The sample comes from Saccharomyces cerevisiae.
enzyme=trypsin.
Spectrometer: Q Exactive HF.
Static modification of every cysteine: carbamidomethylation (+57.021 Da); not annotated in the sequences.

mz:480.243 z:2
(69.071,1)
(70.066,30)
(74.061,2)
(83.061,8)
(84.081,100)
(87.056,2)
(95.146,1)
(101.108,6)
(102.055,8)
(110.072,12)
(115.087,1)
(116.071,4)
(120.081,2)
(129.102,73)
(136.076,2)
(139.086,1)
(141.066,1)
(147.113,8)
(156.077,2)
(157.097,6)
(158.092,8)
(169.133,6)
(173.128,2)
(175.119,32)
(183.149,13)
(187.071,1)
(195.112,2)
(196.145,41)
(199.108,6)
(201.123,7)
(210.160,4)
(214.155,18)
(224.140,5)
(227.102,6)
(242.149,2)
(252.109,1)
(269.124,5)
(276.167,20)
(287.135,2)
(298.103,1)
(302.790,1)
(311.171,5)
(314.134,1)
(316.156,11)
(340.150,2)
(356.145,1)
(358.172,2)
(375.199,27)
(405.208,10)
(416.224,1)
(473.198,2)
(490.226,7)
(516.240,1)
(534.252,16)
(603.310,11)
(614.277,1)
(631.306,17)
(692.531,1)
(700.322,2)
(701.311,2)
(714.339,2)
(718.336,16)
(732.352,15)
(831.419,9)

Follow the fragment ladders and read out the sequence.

The neutral mass calculated from the precursor m/z 480.243 and charge 2+ is 958.471 Da.

Beginning at water plus a proton (19.018), read the y ions from the C-terminus:
y1 175.119: +156.101 = R
y2 276.167: +101.048 = T
y3 405.208: +129.041 = E
y4 534.252: +129.044 = E
y5 631.306: +97.054 = P
y6 718.336: +87.030 = S
y7 831.419: +113.083 = L/I
Difference between MH+ and the last y ion: 128.06 = Q

Matched to QISPEETR, 958.472 Da calc. Telling L from I takes more than these masses.

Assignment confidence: very high, 99%
Annotated peaks: 175.119 y1 | 276.167 y2 | 405.208 y3 | 534.252 y4 | 631.306 y5 | 316.156 y5++ | 718.336 y6 | 831.419 y7 | 242.149 b2 | 158.092 y1-NH3 | 516.240 y4-H2O | 614.277 y5-NH3 | 700.322 y6-H2O | 701.311 y6-NH3 | 224.140 b2-H2O | 311.171 b3-H2O | 214.155 a2 | 314.134 int SPE | 356.145 int PEE | 70.066 immonium P | 74.061 immonium T | 102.055 immonium E